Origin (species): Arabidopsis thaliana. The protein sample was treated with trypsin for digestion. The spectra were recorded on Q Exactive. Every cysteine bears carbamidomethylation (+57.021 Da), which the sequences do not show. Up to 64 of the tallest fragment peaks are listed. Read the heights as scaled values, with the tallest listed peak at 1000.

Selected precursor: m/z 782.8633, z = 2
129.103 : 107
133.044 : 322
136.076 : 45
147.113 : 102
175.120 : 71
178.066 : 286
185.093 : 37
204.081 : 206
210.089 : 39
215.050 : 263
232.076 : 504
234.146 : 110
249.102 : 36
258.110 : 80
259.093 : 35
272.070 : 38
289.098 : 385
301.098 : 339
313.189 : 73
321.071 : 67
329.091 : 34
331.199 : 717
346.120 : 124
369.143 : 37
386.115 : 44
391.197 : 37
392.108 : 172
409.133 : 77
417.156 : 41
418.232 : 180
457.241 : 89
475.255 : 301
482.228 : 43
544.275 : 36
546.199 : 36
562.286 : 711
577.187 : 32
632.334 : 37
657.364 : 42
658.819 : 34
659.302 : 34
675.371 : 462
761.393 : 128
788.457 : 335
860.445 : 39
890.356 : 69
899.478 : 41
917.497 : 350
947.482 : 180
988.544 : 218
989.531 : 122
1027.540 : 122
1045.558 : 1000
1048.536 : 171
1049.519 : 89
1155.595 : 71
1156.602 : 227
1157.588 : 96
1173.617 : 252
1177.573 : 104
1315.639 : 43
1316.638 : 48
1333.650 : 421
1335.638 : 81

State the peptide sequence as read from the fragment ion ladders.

Neutral precursor mass: 1563.712 Da, from m/z 782.8633 at charge 2+.

y ladder (C-terminus first), start = water + proton (19.018):
y1 147.113: +128.095 = K
y2 234.146: +87.033 = S
y3 331.199: +97.053 = P
y4 418.232: +87.033 = S
y5 475.255: +57.023 = G
y6 562.286: +87.031 = S
y7 675.371: +113.085 = L/I
y8 788.457: +113.086 = L/I
y9 917.497: +129.040 = E
y10 988.544: +71.047 = A
y11 1045.558: +57.014 = G
y12 1173.617: +128.059 = Q
y13 1333.650: +160.033 = C(+57.02)
Step from the last y ion to MH+: 231.07 = maybe A + C(+57.02); order not shown

b ladder, read from the N-terminal end, beginning with a proton (1.007):
b2 232.076: +231.069 = maybe A + C(+57.02); order not shown
b3 392.108: +160.032 = C(+57.02)
b5 577.187: +185.079 = maybe A + N, or G + Q; order not shown
b? 890.356: +313.169 = a gap, left open

That gives [231.069 Da]CQGAELLSGSPSK; these steps do not settle the rest. Each L may be isoleucine.

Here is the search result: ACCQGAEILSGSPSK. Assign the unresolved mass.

231.069 = AC[Carbamidomethyl] (calculated 231.068)
Its calculated mass is 1563.702 Da, and the precursor gives 1563.712.

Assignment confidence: secure, 99%
Peaks accounted for: y1-H2O = 129.103; immonium C(cam) = 133.044; y1 = 147.113; int. SP = 185.093; a2 = 204.081; b2 = 232.076; y2 = 234.146; int. GAE = 258.110; int. CQ = 289.098; y3-H2O = 313.189; int. CC = 321.071; y3 = 331.199; int. CQG = 346.120; b3 = 392.108; int. CQGA = 417.156; y4 = 418.232; y5-H2O = 457.241; y5 = 475.255; y6-H2O = 544.275; y6 = 562.286; b5 = 577.187; y7-H2O = 657.364; y13-NH3++ = 658.819; y7 = 675.371; y8 = 788.457; b8 = 890.356; y9 = 917.497; y10 = 988.544; y11-H2O = 1027.540; y11 = 1045.558; y12 = 1173.617; y13-H2O = 1315.639; y13-H2O 13C = 1316.638; y13 = 1333.650